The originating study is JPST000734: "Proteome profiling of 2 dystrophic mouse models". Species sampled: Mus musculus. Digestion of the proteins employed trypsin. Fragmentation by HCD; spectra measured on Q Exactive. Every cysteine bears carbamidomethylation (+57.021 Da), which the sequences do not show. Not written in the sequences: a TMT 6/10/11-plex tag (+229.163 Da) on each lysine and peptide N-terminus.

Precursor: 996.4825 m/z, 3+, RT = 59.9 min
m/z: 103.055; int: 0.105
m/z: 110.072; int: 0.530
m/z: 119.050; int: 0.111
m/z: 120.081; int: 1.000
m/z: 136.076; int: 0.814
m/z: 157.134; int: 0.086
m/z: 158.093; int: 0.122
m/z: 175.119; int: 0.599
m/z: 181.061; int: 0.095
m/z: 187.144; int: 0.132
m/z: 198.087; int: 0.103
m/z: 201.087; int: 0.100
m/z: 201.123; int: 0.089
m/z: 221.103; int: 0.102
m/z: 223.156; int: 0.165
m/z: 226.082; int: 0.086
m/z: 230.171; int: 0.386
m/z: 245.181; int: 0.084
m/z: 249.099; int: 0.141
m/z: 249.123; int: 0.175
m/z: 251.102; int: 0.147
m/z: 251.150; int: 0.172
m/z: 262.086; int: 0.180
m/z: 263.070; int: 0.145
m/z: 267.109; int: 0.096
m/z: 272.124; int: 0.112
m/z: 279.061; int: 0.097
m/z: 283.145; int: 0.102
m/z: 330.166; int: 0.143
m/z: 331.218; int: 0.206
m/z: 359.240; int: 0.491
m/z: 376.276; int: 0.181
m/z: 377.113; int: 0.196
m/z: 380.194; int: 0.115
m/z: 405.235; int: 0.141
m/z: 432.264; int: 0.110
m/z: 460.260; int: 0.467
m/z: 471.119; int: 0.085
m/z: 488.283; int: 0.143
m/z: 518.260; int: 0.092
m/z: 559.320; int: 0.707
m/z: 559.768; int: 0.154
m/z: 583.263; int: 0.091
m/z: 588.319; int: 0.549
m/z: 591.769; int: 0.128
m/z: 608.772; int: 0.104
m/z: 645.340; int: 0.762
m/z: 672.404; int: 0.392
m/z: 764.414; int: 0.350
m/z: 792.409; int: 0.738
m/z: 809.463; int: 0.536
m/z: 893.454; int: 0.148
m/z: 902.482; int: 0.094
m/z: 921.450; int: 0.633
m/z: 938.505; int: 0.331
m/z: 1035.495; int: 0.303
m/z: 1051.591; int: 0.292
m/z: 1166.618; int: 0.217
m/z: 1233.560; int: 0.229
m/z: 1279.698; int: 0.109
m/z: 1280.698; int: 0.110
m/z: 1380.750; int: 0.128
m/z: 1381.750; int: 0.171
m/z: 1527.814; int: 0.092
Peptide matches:
1. TEQGFENM(ox)DYFTLDLEHIAEALR	0.99
Calculated mass: 2986.4221 Da
Mass error: +1.2 ppm
Share of listed intensity explained: 86%
Bonds covered: 19 of 22
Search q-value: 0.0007
Order not fixed by the main ion series: M8-Y10, A21-L22
Ion assignments: 110.072 = imm H, 120.081 = imm F, 136.076 = imm Y, 158.093 = y1-NH3, 175.119 = y1, 201.087 = AE internal, 223.156 = HI-CO internal, 230.171 = intact tag, 249.099 = EH-H2O internal, 249.123 = FT internal, 251.150 = HI internal, 262.086 = NM(ox) internal, 263.070 = M(ox)D internal, 267.109 = EH internal, 272.124 = AEA internal, 330.166 = TLD internal, 331.218 = b1, 359.240 = y3, 377.113 = NM(ox)D internal, 380.194 = LEH internal, 405.235 = y7^2, 432.264 = a2, 460.260 = b2, 488.283 = y4, 559.320 = y5, 588.319 = b3, 645.340 = b4, 672.404 = y6, 764.414 = y13^2, 792.409 = b5, 809.463 = y7, 893.454 = a6, 921.450 = b6, 938.505 = y8, 1035.495 = b7, 1051.591 = y9, 1166.618 = y10, 1233.560 = b9-CH4SO, 1279.698 = y11, 1280.698 = y11 M+1, 1380.750 = y12, 1381.750 = y12 M+1, 1527.814 = y13